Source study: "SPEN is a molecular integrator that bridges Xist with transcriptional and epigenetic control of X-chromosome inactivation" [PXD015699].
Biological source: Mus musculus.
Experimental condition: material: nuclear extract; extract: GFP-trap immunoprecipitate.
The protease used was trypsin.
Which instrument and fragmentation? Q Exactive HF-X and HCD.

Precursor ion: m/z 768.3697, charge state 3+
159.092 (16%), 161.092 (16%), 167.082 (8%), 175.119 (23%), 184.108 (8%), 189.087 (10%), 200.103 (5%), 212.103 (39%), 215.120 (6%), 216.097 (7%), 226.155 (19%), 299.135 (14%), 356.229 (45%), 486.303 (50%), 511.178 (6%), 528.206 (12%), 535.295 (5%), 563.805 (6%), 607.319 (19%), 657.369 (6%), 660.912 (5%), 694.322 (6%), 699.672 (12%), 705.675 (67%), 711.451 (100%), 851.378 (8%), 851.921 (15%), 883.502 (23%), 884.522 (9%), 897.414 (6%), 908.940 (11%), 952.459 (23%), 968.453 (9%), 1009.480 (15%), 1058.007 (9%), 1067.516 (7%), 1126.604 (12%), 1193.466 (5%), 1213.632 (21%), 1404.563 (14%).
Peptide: TSPNSNDTSSVSGWGDPKPTLR, probability 0.99
Monoisotopic mass: 2302.0826 Da
Precursor mass error: +2.0 ppm
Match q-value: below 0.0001
Protein: Trinucleotide repeat-containing gene 6A protein (Tnrc6a, Q3UHK8)
Protein positions: 755-776
Species: Mus musculus
Neutral mass: 2302.087 Da
Residues whose order the peaks leave open: T1-S2, D7-V11, G15-D16, P17-K18, P19-L21
Fragment annotation:
- immonium W, 159.092
- a2, 161.092
- y1, 175.119
- int. PN-CO, 184.108
- b2, 189.087
- int. PN, 212.103
- int. PK, 226.155
- int. SPN, 299.135
- y6++, 356.229
- y4, 486.303
- int. PNSND, 528.206
- y9++, 535.295
- y10++, 563.805
- y11++, 607.319
- y20+++, 705.675
- y6, 711.451
- y16++, 851.921
- y8, 883.502
- y17++, 908.940
- y18++, 952.459
- y19++, 1009.480
- y20++, 1058.007
- y10, 1126.604
- y11, 1213.632